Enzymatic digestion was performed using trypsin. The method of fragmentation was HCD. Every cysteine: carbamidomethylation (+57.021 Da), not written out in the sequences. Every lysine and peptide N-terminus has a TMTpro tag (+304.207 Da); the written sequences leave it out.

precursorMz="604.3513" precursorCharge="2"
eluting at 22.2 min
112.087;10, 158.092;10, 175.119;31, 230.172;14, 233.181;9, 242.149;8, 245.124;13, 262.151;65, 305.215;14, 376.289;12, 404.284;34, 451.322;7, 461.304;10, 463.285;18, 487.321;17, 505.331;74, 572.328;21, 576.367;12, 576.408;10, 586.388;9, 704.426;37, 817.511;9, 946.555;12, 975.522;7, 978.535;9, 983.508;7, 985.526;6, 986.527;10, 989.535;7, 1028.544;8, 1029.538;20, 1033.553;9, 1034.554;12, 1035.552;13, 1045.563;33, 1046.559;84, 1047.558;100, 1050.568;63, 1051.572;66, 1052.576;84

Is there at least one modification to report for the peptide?
None.

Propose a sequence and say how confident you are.
- GTLQLESR (confident, 99%)

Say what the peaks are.
m/z 262.151: y(2)
m/z 704.426: b(4)
m/z 175.119: y(1)
m/z 463.285: b(2)
m/z 305.215: tag ion
m/z 245.124: y(2)-NH3
m/z 946.555: b(6)
m/z 576.367: b(3)
m/z 158.092: y(1)-NH3
m/z 112.087: imm(R-NH3)
m/z 817.511: b(5)

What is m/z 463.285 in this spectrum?
Ion: b(2). m/z: 463.285. Corresponds to the first 2 residues (GT), charge 1+.

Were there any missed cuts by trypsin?
Missed cleavages: none.

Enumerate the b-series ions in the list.
b2, b3, b4, b5 and b6.